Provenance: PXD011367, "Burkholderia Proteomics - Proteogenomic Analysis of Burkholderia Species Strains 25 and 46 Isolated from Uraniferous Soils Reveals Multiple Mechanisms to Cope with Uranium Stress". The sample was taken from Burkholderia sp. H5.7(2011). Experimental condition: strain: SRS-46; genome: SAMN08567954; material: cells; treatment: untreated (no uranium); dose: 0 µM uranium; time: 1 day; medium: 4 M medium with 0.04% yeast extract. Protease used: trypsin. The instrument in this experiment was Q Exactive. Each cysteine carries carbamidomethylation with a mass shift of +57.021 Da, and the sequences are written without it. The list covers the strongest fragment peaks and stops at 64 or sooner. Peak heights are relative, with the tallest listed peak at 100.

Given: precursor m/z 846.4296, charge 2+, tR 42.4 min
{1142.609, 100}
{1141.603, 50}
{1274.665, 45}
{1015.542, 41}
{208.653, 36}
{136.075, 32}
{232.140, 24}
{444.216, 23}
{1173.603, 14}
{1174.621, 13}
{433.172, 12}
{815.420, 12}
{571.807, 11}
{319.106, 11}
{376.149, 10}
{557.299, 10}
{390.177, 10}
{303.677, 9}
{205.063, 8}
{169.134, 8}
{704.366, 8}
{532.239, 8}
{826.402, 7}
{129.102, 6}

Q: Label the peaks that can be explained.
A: 205.063 [b2]; 232.140 [y2]; 319.106 [b3]; 444.216 [y4]; 557.299 [y5]; 704.366 [y6]; 1015.542 [y9]; 1173.603 [y11]; 1274.665 [y12]

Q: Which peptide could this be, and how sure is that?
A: {"GM[+15.9949]NVTGTPTIFLPDGR": 0.99}

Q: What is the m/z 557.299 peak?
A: The ion at m/z 557.299 is y5, corresponding to the last 5 residues (LPDGR), charge 1+.

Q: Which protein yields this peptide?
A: Thiol:disulfide interchange protein (DPR02_34540, A0AAQ0F5Z4, Burkholderia cepacia), residues 208 to 223; number of other genes with the same peptide: 12.

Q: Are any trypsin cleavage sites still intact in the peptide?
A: The peptide contains none.

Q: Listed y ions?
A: y2, y4, y5, y6, y9, y11 and y12.